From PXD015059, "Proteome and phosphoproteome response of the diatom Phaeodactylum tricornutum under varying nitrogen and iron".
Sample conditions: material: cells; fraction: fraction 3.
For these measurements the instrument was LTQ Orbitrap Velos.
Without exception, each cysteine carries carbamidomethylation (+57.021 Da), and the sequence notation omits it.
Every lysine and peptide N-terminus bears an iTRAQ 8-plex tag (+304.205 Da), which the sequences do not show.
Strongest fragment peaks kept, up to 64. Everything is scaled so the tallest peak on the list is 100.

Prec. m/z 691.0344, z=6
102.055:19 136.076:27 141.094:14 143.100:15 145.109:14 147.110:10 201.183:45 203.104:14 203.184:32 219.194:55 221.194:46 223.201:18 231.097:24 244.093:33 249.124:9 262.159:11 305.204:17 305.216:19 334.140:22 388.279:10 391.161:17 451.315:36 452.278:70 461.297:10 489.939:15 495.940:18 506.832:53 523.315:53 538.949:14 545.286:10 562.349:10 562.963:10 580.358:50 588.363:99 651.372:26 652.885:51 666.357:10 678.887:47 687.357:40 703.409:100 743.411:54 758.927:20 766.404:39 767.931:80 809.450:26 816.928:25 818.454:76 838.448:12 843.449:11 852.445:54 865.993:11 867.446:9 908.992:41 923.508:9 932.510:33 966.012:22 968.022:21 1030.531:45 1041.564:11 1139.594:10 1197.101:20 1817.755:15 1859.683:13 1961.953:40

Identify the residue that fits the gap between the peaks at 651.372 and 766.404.
The peaks are 115.032 apart, matching aspartate (D) with residue mass 115.027.

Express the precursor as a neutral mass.
4140.163 Da. Working: subtract the proton mass 1.00728 from the m/z, then multiply by 6.

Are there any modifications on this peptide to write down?
Negative.

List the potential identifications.
FAQDTGKEMALNEYADLTETEYKEK (99%)

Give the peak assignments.
703.409: y6 2+
588.363: y4 2+
767.931: y7 2+
818.454: y8 2+
452.278: b1
743.411: b8 2+
506.832: y3 2+
523.315: b2
652.885: y5 2+
580.358: y2
678.887: b7 2+
766.404: b4
451.315: y1
244.093: internal QD
932.510: y10 2+
136.076: imm(Y)
651.372: b3
809.450: y8-H2O 2+
231.097: internal TE
968.022: y11 2+
758.927: y7-H2O 2+
1197.101: b16 2+
305.216: cleaved tag
102.055: imm(E)
203.104: internal TE-CO
865.993: y9-H2O 2+
562.349: y2-H2O
1139.594: b15 2+
867.446: b5
923.508: y10-H2O 2+